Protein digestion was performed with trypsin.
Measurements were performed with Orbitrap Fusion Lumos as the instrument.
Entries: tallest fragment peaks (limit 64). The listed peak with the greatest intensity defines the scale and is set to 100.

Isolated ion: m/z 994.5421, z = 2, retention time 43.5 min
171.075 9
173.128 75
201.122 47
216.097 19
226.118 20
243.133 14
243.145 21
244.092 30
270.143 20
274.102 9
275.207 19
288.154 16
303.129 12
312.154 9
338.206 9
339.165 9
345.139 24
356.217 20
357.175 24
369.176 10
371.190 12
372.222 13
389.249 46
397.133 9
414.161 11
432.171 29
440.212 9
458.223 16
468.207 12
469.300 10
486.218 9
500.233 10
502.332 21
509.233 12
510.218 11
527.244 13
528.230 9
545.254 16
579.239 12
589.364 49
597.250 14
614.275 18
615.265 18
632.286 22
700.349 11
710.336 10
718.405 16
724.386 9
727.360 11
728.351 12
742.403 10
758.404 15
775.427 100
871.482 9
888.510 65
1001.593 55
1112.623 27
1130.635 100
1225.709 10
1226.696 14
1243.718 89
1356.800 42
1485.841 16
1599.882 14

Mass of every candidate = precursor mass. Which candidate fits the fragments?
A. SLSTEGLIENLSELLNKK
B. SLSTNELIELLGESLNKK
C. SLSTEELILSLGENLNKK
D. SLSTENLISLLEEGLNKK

B.

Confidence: 99%
Annotation: 173.13 = a2, 201.12 = b2, 216.10 = int. TN, 243.13 = int. EL, 243.15 = int. NK, 244.09 = int. NE, 270.14 = b3-H2O, 274.10 = int. GES, 275.21 = y2, 288.15 = b3, 303.13 = int. STN, 338.21 = int. ELI-H2O, 339.17 = int. NEL-H2O, 345.14 = int. TNE, 356.22 = int. ELI, 357.18 = int. NEL, 371.19 = b4-H2O, 372.22 = y3-NH3, 389.25 = y3, 432.17 = int. STNE, 458.22 = int. TNEL, 469.30 = int. LIEL, 486.22 = b5-NH3, 502.33 = y4, 589.36 = y5, 614.28 = b6-H2O, 615.27 = b6-NH3, 632.29 = b6, 718.41 = y6, 727.36 = b7-H2O, 758.40 = y7-NH3, 775.43 = y7, 871.48 = y8-NH3, 888.51 = y8, 1001.59 = y9, 1112.62 = y10-H2O, 1130.64 = y10, 1225.71 = y11-H2O, 1226.70 = y11-NH3, 1243.72 = y11, 1356.80 = y12, 1485.84 = y13, 1599.88 = y14